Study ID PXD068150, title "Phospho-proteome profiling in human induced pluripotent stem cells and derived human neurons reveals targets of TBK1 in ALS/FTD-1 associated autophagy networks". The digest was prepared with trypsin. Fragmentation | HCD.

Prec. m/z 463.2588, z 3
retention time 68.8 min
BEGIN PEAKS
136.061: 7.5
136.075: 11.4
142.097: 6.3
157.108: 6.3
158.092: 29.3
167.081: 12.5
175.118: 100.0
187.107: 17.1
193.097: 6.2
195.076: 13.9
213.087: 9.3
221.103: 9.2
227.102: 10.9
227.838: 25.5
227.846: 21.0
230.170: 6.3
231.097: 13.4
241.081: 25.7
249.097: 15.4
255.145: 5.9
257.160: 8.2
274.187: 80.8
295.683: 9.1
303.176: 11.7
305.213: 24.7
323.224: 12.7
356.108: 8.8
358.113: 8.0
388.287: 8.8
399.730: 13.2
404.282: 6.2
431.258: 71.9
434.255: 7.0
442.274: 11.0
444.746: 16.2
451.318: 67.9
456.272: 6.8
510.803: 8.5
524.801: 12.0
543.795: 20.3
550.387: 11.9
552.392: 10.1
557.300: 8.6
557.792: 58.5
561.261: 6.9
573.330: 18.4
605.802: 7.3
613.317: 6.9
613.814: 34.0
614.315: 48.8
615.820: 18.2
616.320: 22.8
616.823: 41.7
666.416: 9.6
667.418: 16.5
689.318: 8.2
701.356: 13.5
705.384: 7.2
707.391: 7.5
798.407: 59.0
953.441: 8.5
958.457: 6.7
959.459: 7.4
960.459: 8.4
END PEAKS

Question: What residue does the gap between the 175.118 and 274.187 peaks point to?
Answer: gap=99.069; residue=valine (V); residue mass=99.068

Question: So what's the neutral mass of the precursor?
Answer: Result 1386.755 Da; calc: (m/z − 1.00728) × 3.

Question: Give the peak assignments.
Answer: 175.118 is y1; 274.187 is y2; 798.407 is y8; 557.792 is b8(2+); 158.092 is y1-NH3; 305.213 is cleaved tag; 573.330 is b2-NH3; 444.746 is b6(2+); 701.356 is y7; 295.683 is b2(2+); 557.300 is y5; 257.160 is y2-NH3; 434.255 is b1; 157.108 is y1-H2O

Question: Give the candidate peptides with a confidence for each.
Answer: [TMTpro]-ERPSGGPEVR (prob. 99%)

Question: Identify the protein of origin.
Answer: Folylpolyglutamate synthase, mitochondrial (FPGS, Q05932), residues 400 to 409.

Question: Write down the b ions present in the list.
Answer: b1, b2, b6 and b8.

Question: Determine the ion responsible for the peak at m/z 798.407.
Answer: Identity of m/z 798.407: y8 - the last 8 residues (PSGGPEVR), charge 1+.